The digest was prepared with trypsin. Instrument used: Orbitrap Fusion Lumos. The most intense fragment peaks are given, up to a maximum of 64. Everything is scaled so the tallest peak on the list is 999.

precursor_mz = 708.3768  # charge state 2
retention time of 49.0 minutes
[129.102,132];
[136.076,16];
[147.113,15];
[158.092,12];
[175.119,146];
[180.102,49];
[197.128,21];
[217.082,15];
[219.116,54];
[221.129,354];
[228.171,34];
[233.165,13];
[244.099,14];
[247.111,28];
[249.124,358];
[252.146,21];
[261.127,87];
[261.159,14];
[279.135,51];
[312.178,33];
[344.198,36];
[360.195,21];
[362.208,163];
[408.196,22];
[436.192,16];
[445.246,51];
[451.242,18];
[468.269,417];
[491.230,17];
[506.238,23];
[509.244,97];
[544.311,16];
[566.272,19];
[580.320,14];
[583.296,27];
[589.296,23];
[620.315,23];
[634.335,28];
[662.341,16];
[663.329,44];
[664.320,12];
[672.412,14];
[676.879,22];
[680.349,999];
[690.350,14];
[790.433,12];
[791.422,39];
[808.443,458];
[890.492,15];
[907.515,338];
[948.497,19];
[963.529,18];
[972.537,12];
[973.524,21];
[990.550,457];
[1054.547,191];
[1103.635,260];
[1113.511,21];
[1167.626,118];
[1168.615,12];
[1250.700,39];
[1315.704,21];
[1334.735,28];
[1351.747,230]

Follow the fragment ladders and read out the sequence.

The precursor ion at m/z 708.3768 carries charge 2+, so its neutral mass is 1414.739 Da.

Stepping through the y ions from the C-terminus, beginning from water plus a proton (19.018):
y1 175.119: +156.101 = R
y2 312.178: +137.059 = H
y? 468.269: +156.091 = perhaps R, or G + V (order unknown)
y? 583.296: +115.027 = D
y? 680.349: +97.053 = P
y? 808.443: +128.094 = K
y? 907.515: +99.072 = V
y? 1054.547: +147.032 = M(+15.99)
y? 1167.626: +113.079 = L/I
Going from the last y ion to the whole peptide (MH+): 248.12 = perhaps F + T (order unknown)

Stepping through the b ions from the N-terminus, beginning from a proton (1.007):
b2 249.124: +248.117 = perhaps F + T (order unknown)
b3 362.208: +113.084 = L/I
b4 509.244: +147.036 = M(+15.99)

That gives <248.117>LM[Oxidation]VKPD<156.091>HR; these steps do not settle the rest. Any L could be I.

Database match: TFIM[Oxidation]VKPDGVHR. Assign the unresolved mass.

The gap of 248.117 is TF, calculated 248.116.
The gap of 156.091 is GV, calculated 156.090.
Its calculated mass is 1414.739 Da, and the precursor gives 1414.739.

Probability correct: 99%
Labelled peaks:
m/z 158.092: y1-17
m/z 175.119: y1
m/z 219.116: internal M[Oxidation]V-28
m/z 221.129: a2
m/z 228.171: internal VK
m/z 233.165: internal FI-28
m/z 247.111: internal M[Oxidation]V
m/z 249.124: b2
m/z 261.127: internal IM[Oxidation]
m/z 261.159: internal FI
m/z 312.178: y2
m/z 344.198: b3-18
m/z 360.195: b6-17^2+
m/z 362.208: b3
m/z 408.196: internal FIM[Oxidation]
m/z 445.246: b4-64
m/z 451.242: y4-17
m/z 468.269: y4
m/z 491.230: b4-18
m/z 506.238: internal PDGVH
m/z 509.244: b4
m/z 544.311: b5-64
m/z 566.272: y5-17
m/z 583.296: y5
m/z 662.341: y6-18
m/z 663.329: y6-17
m/z 672.412: b6-64
m/z 680.349: y6
m/z 790.433: y7-18
m/z 791.422: y7-17
m/z 808.443: y7
m/z 890.492: y8-17
m/z 907.515: y8
m/z 990.550: y9-64
m/z 1054.547: y9
m/z 1103.635: y10-64
m/z 1167.626: y10
m/z 1250.700: y11-64